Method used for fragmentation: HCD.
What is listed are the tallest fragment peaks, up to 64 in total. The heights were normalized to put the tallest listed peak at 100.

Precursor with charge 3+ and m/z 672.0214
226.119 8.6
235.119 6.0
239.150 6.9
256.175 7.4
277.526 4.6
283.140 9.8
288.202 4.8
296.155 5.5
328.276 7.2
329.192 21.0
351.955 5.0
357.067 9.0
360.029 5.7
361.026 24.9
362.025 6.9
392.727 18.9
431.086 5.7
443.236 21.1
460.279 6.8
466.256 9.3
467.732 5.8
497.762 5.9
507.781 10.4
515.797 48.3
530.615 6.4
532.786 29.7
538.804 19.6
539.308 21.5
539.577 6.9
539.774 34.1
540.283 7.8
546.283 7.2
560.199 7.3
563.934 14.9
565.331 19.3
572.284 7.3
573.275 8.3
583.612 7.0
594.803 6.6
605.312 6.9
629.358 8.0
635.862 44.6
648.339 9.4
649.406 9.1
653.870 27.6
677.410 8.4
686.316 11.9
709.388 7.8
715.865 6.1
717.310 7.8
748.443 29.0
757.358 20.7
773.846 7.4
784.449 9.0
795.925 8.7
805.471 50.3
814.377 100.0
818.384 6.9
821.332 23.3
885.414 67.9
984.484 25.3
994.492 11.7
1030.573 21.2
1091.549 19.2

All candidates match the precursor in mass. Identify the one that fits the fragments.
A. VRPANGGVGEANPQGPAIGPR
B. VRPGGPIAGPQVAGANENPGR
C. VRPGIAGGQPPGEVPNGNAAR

VRPGGPIAGPQVAGANENPGR, choice B. Matched b and y ions: 2 for A, 17 for B and 4 for C.

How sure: 0.90
Peak assignments: 329.192 is y3 +PGR | 443.236 is y4 +N | 572.284 is y5 +E | 686.316 is y6 +N | 757.358 is y7 +A | 814.377 is y8 +G | 885.414 is y9 +A | 984.484 is y10 +V | 605.312 is y12 2+ +PQ | 256.175 is b2 +VR | 677.410 is b7 | 748.443 is b8 +A | 805.471 is b9 +G | 1030.573 is b11 +PQ | 515.797 is b11 2+ | 565.331 is b12 2+ +V | 629.358 is b14 2+ +AG | 239.150 is b2-NH3 | 226.119 is internal PQ | 283.140 is internal GPQ